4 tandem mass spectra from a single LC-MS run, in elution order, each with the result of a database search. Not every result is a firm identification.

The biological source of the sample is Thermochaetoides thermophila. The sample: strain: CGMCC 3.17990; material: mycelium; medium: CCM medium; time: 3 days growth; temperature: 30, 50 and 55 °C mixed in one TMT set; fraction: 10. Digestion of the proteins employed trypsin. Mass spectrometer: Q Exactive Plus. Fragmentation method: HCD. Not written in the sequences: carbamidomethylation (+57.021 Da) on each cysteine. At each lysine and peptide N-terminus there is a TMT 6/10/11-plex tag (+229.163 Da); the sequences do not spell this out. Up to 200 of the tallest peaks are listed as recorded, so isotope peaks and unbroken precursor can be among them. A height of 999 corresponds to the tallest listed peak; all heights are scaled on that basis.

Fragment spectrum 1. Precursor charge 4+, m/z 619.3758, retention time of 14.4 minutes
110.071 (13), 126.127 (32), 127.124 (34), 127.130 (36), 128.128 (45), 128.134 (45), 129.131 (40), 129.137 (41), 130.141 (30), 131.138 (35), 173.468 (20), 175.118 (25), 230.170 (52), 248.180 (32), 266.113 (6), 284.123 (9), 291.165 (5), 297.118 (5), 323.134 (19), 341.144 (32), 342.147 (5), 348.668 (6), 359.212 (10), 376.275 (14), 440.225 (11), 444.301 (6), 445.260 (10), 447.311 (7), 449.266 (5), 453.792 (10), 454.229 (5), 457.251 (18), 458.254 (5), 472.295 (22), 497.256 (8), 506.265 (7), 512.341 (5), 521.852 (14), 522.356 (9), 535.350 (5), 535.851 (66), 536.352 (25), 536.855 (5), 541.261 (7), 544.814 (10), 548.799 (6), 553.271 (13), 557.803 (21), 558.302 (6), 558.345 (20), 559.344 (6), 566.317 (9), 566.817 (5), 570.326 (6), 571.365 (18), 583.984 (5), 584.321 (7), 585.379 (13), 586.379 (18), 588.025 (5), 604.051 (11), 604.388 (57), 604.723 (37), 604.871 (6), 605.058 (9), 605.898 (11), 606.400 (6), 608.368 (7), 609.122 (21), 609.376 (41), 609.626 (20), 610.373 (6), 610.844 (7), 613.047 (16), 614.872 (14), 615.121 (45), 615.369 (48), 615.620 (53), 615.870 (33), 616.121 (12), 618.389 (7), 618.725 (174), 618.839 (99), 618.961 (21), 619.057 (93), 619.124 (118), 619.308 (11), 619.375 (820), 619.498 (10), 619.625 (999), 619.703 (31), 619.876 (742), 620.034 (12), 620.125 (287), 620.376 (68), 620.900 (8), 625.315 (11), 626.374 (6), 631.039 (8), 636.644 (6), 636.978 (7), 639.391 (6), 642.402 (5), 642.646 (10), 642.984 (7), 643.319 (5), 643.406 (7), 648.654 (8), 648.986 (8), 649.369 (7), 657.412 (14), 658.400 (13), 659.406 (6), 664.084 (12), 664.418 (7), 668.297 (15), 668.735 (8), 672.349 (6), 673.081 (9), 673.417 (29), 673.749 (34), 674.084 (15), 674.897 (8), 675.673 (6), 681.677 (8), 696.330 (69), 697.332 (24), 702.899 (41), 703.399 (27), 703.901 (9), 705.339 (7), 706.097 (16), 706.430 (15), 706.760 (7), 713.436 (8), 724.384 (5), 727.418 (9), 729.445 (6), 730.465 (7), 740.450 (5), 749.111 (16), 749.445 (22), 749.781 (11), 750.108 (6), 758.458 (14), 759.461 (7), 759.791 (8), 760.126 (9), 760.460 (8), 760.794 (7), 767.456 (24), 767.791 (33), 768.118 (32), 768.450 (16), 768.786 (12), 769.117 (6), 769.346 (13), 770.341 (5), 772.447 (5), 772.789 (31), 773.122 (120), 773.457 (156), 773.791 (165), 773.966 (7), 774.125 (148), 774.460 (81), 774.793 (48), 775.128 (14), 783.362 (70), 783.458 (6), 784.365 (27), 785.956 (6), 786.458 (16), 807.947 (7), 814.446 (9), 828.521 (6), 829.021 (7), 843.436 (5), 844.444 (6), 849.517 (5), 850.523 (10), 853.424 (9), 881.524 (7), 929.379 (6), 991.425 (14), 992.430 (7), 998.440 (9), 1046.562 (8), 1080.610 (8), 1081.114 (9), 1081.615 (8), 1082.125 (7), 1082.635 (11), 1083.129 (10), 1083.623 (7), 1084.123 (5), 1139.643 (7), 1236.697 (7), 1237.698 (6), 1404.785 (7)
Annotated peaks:
- y1 +R, 175.12
- y4 +PAN, 457.25
- y8, 1139.64
- y8^2+, 570.33
- y9 +P, 1236.70
- y11 +PA, 1404.79
- y11^2+, 702.90
- y12^2+ +K, 881.52
- y12^3+, 588.03
- y15^3+ +LLQ, 706.10
- b1 +E, 359.21
- b2 +L, 472.30
- b3 +L, 585.38
- b4 +Q, 713.44
- b5^2+ +K, 535.85
- b12^3+, 673.42
- b14^3+ +PA, 729.45
- b15^3+ +N, 767.46
- y4-NH3, 440.23
- a2, 444.30
- precursor-H2O^4+, 614.87
- precursor-NH3^4+, 615.12
- precursor^4+, 619.38
- tag ion, 230.17
- reporter ion, 126.13
- reporter ion, 127.12
- reporter ion, 127.13
- reporter ion, 128.13
- reporter ion, 128.13
- reporter ion, 129.13
- reporter ion, 129.14
- reporter ion, 130.14
- reporter ion, 131.14
- y4 isotope, 458.25
- b5^2+ isotope, 536.35
- b5^2+ 2nd isotope, 536.86
- precursor-NH3^4+ isotope, 615.37
- precursor-NH3^4+ 2nd isotope, 615.62
- precursor-NH3^4+ 3rd isotope, 615.87
- precursor^4+ isotope, 619.63
- precursor^4+ 2nd isotope, 619.88
- precursor^4+ 3rd isotope, 620.13
- b12^3+ isotope, 673.75
- b12^3+ 2nd isotope, 674.08
- y11^2+ isotope, 703.40
- y11^2+ 2nd isotope, 703.90
- y15^3+ isotope, 706.43
- y15^3+ 2nd isotope, 706.76
- b15^3+ isotope, 767.79
- b15^3+ 2nd isotope, 768.12
- b15^3+ 3rd isotope, 768.45
- y9 isotope, 1237.70
Proposed sequence: ELLQKPAPPNNKPANR, probability 90%
Molecular formula: C102[13C]12H191N28[15N]3O29; Bond coverage: 10 of 15; Organism: Chaetomium thermophilum

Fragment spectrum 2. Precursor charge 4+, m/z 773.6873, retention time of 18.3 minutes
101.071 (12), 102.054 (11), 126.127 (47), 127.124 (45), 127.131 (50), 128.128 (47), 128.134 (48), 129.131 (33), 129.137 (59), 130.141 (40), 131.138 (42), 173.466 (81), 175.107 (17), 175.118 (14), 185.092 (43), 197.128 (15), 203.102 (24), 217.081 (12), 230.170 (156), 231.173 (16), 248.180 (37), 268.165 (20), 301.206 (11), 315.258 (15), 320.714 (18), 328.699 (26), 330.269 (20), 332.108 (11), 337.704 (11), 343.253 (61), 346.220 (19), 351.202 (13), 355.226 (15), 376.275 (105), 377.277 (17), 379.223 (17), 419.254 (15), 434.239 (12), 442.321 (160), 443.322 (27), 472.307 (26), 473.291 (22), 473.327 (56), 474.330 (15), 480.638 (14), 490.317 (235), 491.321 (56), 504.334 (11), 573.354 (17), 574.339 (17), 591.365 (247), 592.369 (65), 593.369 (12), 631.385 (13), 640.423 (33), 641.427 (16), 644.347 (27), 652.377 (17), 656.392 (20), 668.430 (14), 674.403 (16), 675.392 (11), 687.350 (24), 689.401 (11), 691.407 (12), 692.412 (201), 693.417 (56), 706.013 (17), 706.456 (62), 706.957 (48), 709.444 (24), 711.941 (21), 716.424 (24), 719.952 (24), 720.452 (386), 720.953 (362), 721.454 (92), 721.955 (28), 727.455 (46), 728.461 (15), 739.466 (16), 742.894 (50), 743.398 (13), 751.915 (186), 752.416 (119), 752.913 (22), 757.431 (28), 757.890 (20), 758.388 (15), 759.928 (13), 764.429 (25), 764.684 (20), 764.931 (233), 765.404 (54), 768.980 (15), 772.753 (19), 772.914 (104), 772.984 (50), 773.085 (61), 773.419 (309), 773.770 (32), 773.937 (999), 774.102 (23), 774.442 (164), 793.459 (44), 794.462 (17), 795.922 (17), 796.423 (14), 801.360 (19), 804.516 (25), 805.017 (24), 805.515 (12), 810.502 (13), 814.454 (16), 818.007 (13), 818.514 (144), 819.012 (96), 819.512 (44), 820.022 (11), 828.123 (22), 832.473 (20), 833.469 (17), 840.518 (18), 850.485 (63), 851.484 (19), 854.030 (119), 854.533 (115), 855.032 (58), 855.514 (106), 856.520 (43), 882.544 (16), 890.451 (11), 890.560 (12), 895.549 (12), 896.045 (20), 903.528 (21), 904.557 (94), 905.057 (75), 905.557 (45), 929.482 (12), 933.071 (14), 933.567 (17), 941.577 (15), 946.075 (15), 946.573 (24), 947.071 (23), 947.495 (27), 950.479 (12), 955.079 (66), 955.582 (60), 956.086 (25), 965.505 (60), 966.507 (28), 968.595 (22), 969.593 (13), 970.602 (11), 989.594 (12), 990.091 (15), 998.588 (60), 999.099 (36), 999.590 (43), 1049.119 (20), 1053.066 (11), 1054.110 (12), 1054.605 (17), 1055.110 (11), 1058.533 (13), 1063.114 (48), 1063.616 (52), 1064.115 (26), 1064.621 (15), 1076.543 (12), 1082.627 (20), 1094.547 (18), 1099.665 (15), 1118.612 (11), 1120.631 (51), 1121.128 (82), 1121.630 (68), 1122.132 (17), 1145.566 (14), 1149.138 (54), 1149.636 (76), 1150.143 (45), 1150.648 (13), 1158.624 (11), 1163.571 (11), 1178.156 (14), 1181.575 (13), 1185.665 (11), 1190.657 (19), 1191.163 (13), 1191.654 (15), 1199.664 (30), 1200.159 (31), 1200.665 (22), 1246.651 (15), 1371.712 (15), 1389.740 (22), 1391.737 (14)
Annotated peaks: nothing assigned
Proposed sequence: no reliable match

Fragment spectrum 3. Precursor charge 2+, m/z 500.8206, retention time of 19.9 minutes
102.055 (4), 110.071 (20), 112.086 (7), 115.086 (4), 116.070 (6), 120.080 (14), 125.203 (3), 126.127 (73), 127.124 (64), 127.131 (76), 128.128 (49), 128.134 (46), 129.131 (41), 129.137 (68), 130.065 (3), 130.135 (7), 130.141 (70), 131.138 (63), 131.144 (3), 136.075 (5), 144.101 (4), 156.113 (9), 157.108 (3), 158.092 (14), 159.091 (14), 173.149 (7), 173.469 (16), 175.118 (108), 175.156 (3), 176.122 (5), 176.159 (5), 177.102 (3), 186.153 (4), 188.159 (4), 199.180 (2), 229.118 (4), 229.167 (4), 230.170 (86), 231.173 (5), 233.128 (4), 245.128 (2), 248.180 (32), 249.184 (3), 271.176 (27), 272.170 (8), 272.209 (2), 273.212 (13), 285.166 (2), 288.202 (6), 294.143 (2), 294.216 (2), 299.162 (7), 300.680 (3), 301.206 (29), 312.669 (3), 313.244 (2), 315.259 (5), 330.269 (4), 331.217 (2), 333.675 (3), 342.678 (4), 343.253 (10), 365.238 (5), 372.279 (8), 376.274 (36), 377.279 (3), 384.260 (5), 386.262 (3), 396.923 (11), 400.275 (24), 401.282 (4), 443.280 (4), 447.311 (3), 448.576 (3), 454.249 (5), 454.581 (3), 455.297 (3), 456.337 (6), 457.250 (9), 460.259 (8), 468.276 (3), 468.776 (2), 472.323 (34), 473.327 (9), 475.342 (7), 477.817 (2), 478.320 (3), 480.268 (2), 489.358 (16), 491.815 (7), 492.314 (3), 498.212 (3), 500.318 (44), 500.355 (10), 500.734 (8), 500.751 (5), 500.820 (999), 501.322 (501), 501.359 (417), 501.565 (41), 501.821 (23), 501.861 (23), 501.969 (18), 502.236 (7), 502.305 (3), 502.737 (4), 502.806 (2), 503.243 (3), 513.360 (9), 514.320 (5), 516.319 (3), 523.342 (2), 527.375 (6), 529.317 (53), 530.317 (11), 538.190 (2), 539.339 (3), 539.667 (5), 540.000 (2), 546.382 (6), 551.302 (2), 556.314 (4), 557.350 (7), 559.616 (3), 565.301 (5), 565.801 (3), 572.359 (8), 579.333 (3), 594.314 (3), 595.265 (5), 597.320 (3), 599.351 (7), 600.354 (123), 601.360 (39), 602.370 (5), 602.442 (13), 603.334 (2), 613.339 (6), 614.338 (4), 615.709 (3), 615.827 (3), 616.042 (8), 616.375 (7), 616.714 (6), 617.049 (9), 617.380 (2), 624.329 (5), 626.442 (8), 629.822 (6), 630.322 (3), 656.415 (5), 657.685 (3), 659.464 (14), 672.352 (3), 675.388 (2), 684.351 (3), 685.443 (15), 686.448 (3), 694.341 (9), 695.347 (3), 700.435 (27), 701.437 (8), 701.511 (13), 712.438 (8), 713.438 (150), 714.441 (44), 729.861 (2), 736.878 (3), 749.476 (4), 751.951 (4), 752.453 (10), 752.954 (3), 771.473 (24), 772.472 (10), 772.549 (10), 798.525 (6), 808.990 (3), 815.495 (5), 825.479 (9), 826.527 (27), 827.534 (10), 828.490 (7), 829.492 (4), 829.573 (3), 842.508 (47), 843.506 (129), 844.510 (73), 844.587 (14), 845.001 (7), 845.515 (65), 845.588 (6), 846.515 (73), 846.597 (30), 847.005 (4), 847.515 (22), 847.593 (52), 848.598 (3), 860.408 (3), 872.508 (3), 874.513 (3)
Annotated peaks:
- y1 +R, 175.12
- y2 +I, 288.20
- y4 +AL, 472.32
- y6 +VE, 700.44
- b1 +A, 301.21
- b2 +V, 400.28
- b3 +E, 529.32
- b4 +A, 600.35
- b5 +L, 713.44
- b6 +I, 826.53
- y1-H2O, 157.11
- y1-NH3, 158.09
- y2-NH3, 271.18
- y3-NH3, 384.26
- y4-NH3, 455.30
- a1, 273.21
- a2, 372.28
- a4, 572.36
- a5, 685.44
- a6, 798.53
- precursor-H2O^2+, 491.82
- precursor^2+, 500.82
- imm E, 102.06
- imm R-NH3, 112.09
- tag ion, 230.17
- reporter ion, 126.13
- reporter ion, 127.12
- reporter ion, 127.13
- reporter ion, 128.13
- reporter ion, 128.13
- reporter ion, 129.13
- reporter ion, 129.14
- reporter ion, 130.14
- reporter ion, 130.14
- reporter ion, 131.14
- reporter ion, 131.14
- y1 isotope, 176.12
- tag ion isotope, 231.17
- b2 isotope, 401.28
- y4 isotope, 473.33
- precursor-H2O^2+ isotope, 492.31
- precursor^2+ isotope, 501.32
- precursor^2+ 2nd isotope, 501.82
- b3 isotope, 530.32
- b4 isotope, 601.36
- a5 isotope, 686.45
- y6 isotope, 701.44
- b5 isotope, 714.44
- b6 isotope, 827.53
Proposed sequence: AVEALIR, probability 80%

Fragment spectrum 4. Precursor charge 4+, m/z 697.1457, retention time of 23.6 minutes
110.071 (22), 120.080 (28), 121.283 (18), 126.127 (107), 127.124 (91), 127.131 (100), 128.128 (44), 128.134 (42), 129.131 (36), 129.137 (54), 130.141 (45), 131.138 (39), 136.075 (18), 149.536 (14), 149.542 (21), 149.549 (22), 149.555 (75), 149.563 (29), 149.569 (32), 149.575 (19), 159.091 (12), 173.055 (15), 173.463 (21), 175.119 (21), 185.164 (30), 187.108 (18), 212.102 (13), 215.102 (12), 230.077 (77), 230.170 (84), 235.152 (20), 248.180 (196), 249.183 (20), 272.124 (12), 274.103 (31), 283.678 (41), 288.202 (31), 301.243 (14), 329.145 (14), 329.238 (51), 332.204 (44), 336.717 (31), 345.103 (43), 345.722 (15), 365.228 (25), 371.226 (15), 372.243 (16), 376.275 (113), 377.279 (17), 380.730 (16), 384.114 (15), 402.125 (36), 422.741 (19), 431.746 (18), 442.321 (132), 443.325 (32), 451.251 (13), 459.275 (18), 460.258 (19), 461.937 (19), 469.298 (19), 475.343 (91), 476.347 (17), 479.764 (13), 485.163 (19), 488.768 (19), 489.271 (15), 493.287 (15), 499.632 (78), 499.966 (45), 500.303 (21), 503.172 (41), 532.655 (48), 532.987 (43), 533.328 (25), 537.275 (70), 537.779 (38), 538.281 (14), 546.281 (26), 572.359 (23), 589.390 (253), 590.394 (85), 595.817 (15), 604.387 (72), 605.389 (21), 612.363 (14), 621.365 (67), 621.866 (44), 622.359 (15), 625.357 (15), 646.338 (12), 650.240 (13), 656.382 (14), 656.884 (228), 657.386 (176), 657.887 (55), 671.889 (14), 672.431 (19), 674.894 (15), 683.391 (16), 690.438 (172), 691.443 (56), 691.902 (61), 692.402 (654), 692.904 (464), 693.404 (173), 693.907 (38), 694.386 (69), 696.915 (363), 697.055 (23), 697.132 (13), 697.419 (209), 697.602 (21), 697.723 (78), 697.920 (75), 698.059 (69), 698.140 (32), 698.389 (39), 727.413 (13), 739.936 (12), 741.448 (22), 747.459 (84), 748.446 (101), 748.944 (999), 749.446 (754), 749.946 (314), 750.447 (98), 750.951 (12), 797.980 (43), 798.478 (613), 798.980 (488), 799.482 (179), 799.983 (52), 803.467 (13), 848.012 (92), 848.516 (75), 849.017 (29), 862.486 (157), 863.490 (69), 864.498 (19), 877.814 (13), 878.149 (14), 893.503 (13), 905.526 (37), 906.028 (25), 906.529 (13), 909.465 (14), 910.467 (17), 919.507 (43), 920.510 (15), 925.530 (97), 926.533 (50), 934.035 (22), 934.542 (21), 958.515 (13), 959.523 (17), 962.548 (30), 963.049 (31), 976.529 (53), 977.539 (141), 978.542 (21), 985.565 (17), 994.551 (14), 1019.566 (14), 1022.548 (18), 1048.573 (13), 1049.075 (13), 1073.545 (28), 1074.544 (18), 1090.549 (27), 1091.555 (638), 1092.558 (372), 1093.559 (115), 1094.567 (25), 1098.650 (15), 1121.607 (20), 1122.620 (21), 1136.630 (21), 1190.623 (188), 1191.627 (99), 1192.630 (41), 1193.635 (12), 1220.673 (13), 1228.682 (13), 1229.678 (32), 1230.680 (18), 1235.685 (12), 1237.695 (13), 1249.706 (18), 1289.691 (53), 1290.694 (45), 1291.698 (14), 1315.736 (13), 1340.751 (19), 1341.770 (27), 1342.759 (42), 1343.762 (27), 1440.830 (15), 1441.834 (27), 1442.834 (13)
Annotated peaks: nothing assigned
Proposed sequence: unassigned